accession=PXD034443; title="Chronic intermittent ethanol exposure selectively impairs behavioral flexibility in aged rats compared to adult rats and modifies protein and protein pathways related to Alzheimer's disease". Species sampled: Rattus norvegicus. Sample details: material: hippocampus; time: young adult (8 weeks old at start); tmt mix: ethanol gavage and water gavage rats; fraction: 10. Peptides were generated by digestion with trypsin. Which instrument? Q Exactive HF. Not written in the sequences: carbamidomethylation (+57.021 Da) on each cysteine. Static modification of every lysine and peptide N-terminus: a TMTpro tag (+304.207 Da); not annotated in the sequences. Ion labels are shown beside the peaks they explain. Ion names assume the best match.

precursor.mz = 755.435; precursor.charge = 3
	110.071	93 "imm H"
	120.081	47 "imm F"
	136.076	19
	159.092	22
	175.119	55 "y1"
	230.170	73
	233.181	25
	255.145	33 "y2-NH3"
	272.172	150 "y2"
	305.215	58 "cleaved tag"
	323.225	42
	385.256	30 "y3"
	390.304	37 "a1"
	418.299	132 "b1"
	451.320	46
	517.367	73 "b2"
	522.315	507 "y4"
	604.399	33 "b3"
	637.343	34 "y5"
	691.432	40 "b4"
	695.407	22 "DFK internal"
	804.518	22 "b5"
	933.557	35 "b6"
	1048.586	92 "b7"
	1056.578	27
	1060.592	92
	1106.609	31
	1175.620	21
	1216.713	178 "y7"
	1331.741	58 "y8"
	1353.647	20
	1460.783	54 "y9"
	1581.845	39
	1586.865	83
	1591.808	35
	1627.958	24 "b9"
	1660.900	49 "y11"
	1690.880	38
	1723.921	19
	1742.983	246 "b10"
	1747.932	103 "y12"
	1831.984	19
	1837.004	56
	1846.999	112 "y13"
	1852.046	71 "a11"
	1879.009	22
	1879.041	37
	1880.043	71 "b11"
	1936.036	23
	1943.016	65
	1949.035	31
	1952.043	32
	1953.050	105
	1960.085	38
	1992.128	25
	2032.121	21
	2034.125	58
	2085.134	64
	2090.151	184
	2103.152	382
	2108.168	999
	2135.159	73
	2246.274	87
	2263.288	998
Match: LVSSIEDFKDHIPR (secure)
Molecular formula: C90[13C]14H168N22[15N]4O29; Bond coverage: 12 of 13; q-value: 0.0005; From protein: Nck-associated protein 1 (Nckap1, P55161); Location: 935-948; Species: Rattus norvegicus; Measured neutral mass: 2263.283 Da; Order taken from the database: F8-K9